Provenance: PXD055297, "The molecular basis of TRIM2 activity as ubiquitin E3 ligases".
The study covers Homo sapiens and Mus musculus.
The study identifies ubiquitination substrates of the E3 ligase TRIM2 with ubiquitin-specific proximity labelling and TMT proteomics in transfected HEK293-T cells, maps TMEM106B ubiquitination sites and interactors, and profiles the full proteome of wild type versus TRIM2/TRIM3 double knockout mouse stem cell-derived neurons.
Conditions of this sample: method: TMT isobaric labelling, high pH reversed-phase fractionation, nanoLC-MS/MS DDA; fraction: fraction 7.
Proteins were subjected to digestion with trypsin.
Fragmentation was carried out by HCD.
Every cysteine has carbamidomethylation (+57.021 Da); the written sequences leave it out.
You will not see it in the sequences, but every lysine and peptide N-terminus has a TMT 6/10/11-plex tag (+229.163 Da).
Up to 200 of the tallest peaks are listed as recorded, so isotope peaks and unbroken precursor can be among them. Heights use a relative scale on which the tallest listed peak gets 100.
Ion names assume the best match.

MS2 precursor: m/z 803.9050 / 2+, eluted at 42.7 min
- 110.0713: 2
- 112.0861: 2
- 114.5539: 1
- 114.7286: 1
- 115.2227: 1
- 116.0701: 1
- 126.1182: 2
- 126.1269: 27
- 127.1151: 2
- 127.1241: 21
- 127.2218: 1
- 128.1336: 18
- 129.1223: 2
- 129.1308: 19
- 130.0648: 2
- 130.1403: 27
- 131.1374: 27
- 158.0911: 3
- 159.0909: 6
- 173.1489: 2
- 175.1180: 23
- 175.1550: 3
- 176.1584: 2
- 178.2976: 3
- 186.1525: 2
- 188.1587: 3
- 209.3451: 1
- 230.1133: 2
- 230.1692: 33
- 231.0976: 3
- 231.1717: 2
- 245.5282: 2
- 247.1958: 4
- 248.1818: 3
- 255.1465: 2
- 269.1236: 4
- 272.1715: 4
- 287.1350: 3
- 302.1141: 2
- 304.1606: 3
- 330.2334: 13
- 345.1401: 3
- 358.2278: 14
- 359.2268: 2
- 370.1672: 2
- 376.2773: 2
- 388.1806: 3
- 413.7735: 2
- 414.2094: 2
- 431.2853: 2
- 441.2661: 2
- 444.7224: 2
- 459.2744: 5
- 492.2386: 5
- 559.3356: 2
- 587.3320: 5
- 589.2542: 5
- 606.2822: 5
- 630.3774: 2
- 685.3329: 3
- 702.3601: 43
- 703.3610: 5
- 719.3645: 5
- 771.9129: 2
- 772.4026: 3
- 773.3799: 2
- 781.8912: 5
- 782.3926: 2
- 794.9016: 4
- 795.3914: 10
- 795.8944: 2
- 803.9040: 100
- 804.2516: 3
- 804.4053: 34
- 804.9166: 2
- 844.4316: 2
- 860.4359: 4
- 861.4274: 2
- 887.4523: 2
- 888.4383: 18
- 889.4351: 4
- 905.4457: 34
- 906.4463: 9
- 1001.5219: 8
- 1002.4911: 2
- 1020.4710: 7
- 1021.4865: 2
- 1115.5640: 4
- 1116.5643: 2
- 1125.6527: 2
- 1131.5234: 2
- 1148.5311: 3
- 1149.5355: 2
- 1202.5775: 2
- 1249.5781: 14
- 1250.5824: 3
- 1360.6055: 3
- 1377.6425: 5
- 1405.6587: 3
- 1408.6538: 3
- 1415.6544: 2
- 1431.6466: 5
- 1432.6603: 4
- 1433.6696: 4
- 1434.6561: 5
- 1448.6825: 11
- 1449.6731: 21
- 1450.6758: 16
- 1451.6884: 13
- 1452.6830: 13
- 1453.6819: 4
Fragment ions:
175.1180: y1+
304.1606: y2+
492.2386: y4+
606.2822: y5+
719.3645: y6+
905.4457: y7+
1020.4710: y8+
1148.5311: y9+
1249.5781: y10+
358.2278: b1+
459.2744: b2+
587.3320: b3+
702.3601: b4+
888.4383: b5+
1001.5219: b6+
1115.5640: b7+
158.0911: y1-NH3+
287.1350: y2-NH3+
388.1806: y3-NH3+
589.2542: y5-NH3+
441.2661: b2-H2O+
685.3329: b4-NH3+
1415.6544: b10-NH3+
330.2334: a1+
559.3356: a3+
794.9016: p-H2O++
795.3914: p-NH3++
803.9040: p++
230.1133: internal TQ
231.0976: internal TE
302.1141: internal DW
345.1401: internal TQD
414.2094: internal WIN
112.0861: immonium R-NH3
159.0909: immonium W
230.1692: whole tag
126.1182: reporter ion
126.1269: reporter ion
127.1241: reporter ion
128.1336: reporter ion
129.1308: reporter ion
130.1403: reporter ion
131.1374: reporter ion
231.1717: whole tag isotope
703.3610: b4+ isotope
795.8944: p-NH3++ isotope
804.4053: p++ isotope
889.4351: b5+ isotope
906.4463: y7+ isotope
1116.5643: b7+ isotope
1149.5355: y9+ isotope
1250.5824: y10+ isotope
Candidate: QTQDWINSTER, very strong, 99%
Calculated monoisotopic mass: 1605.7950 Da
Error: +0.3 ppm
Explained intensity: 74%
Source protein: Roundabout homolog 2 (Robo2, Q7TPD3)
Position in protein: 1380-1390
Precursor neutral mass: 1605.795 Da